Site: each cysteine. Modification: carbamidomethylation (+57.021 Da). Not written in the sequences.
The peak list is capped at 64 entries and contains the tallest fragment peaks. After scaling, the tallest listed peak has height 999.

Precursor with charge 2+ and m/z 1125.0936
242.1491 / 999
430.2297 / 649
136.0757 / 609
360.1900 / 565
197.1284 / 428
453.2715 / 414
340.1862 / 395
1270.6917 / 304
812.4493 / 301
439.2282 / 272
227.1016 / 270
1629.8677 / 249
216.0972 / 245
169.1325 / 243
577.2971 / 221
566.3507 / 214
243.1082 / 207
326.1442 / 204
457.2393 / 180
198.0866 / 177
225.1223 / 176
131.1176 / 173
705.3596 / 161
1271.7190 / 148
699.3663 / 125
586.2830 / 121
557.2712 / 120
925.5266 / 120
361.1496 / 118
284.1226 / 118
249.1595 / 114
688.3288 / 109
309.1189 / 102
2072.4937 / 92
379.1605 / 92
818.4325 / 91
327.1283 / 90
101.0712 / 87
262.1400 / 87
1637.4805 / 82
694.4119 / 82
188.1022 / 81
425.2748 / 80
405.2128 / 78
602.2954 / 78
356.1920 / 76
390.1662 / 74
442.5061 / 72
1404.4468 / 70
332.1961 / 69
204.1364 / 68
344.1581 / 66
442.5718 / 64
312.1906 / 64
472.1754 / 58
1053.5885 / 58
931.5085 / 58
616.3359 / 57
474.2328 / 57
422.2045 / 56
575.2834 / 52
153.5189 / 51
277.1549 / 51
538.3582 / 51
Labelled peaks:
  262.1400 y2 +DK
  430.2297 y4 +PA
  577.2971 y5 +F
  705.3596 y6 +Q
  818.4325 y7 +L
  931.5085 y8 +L
  1270.6917 y11 +PEI
  1629.8677 y14 +PVY
  242.1491 b2 +LQ
  356.1920 b3 +N
  457.2393 b4 +T
  688.3288 y6-17
  225.1223 b2-17
  439.2282 b4-18
  602.2954 b5-18
  284.1226 internal-PAD
  326.1442 internal-QNT-18
  340.1862 internal-PEI
  344.1581 internal-QNT
  360.1900 internal-YPV
  361.1496 internal-NTY-18
  379.1605 internal-NTY
  390.1662 internal-YPE
  453.2715 internal-PEIL
  566.3507 internal-PEILL
  586.2830 internal-PVYPE
  694.4119 internal-PEILLQ
  699.3663 internal-PVYPEI
  101.0712 Q immonium
  136.0757 Y immonium
Candidate sequences:
- LQNTYPVYPEILLQFPADK - 99%
Modified residues: none; Share of listed intensity explained: 63%; Protein match: Uncharacterized protein (HMPREF9195_00888, A0AA87NR89); Protein positions: 819-837; Precursor neutral mass: 2248.173 Da

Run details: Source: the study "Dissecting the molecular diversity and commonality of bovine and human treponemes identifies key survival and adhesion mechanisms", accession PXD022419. Experimental condition: material: cell pellet. Protease: trypsin. MS used: Q Exactive.